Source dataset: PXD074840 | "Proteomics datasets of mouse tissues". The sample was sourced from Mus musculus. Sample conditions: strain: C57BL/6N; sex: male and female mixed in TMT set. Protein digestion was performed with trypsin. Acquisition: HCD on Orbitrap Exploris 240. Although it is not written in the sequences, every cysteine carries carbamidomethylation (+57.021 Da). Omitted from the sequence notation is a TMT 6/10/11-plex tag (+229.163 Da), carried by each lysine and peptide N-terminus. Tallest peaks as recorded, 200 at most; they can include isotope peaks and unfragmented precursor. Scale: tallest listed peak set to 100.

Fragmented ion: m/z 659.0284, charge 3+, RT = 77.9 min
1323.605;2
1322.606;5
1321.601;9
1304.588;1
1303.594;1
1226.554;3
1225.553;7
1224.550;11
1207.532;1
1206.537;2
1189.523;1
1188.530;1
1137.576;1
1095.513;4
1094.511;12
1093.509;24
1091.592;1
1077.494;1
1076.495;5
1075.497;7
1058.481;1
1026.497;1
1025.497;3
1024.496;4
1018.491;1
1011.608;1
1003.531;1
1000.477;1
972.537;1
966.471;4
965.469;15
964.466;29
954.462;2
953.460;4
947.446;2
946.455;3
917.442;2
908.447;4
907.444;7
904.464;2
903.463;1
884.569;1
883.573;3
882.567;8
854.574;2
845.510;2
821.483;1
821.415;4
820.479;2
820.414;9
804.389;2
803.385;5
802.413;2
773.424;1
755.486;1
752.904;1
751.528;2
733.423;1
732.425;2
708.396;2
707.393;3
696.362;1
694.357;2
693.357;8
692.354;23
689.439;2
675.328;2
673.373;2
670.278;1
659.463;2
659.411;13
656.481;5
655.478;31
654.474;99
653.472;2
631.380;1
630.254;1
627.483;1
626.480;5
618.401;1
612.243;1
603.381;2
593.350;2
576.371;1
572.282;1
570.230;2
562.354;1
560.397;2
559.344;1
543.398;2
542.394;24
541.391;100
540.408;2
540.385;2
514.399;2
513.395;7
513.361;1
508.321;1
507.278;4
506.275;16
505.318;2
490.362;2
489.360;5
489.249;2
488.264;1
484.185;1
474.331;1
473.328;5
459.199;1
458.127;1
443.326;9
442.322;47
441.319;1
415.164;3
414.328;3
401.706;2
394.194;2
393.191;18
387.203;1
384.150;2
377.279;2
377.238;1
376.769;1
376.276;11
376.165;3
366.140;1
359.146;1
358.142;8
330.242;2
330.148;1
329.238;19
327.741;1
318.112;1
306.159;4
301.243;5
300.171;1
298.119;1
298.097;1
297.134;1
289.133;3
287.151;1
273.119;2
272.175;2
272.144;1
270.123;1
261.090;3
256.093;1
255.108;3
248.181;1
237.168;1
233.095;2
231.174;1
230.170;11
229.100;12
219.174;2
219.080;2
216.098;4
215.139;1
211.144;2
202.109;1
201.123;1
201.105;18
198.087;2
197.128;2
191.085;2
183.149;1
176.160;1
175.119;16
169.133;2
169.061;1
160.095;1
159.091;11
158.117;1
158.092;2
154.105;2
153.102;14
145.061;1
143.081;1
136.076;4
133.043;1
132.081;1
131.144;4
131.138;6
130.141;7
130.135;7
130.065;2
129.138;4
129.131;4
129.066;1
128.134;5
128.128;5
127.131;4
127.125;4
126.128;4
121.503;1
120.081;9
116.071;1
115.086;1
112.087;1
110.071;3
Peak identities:
175.119 → y_1
306.159 → y_2
393.191 → y_3
506.275 → y_4
692.354 → y_5
820.414 → y_6
907.444 → y_7
964.466 → y_8
1093.509 → y_9
1224.550 → y_10
1321.601 → y_11
329.238 → b_1
442.322 → b_2
541.391 → b_3
654.474 → b_4
751.528 → b_5
882.567 → b_6
1011.608 → b_7
158.092 → y_1-NH3
289.133 → y_2-NH3
376.165 → y_3-NH3
488.264 → y_4-H2O
489.249 → y_4-NH3
675.328 → y_5-NH3
803.385 → y_6-NH3
401.706 → y_6-H2O++
946.455 → y_8-H2O
947.446 → y_8-NH3
1075.497 → y_9-H2O
1206.537 → y_10-H2O
1303.594 → y_11-H2O
301.243 → a_1
414.328 → a_2
513.395 → a_3
626.480 → a_4
854.574 → a_6
145.061 → internal-GS
183.149 → internal-LP-CO
191.085 → internal-SM-CO
198.087 → internal-SQ-H2O
201.105 → internal-PM-CO
201.123 → internal-LS
211.144 → internal-LP
216.098 → internal-SQ
219.080 → internal-SM
229.100 → internal-PM
233.095 → internal-ME-CO
255.108 → internal-GSQ-H2O
261.090 → internal-ME
272.175 → internal-WL-CO
273.119 → internal-GSQ
300.171 → internal-WL
318.112 → internal-MEG
358.142 → internal-PME
387.203 → internal-WLS
415.164 → internal-PMEG
459.199 → internal-GSQW
630.254 → internal-PMEGSQ
112.087 → imm R-NH3
159.091 → imm W
230.170 → intact tag
126.128 → tag reporter
127.125 → tag reporter
127.131 → tag reporter
128.128 → tag reporter
128.134 → tag reporter
129.131 → tag reporter
129.138 → tag reporter
130.135 → tag reporter
130.141 → tag reporter
131.138 → tag reporter
131.144 → tag reporter
160.095 → imm W 13C
202.109 → internal-PM-CO 13C
231.174 → intact tag 13C
330.242 → b_1 13C
359.146 → internal-PME 13C
394.194 → y_3 13C
443.326 → b_2 13C
507.278 → y_4 13C
514.399 → a_3 13C
542.394 → b_3 13C
543.398 → b_3 13C2
627.483 → a_4 13C
655.478 → b_4 13C
656.481 → b_4 13C2
693.357 → y_5 13C
694.357 → y_5 13C2
804.389 → y_6-NH3 13C
821.415 → y_6 13C
883.573 → b_6 13C
884.569 → b_6 13C2
908.447 → y_7 13C
965.469 → y_8 13C
966.471 → y_8 13C2
1076.495 → y_9-H2O 13C
1077.494 → y_9-H2O 13C2
1094.511 → y_9 13C
1095.513 → y_9 13C2
1207.532 → y_10-H2O 13C
1225.553 → y_10 13C
1226.554 → y_10 13C2
1304.588 → y_11-H2O 13C
1322.606 → y_11 13C
1323.605 → y_11 13C2
Putative IDs:
  VLVLPMEGSQWLSMR - 0.99
PTMs: only the fixed ones; Share of listed intensity explained: 81%; Bond coverage: 14 of 14; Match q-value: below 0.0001; Protein's organism: Mus musculus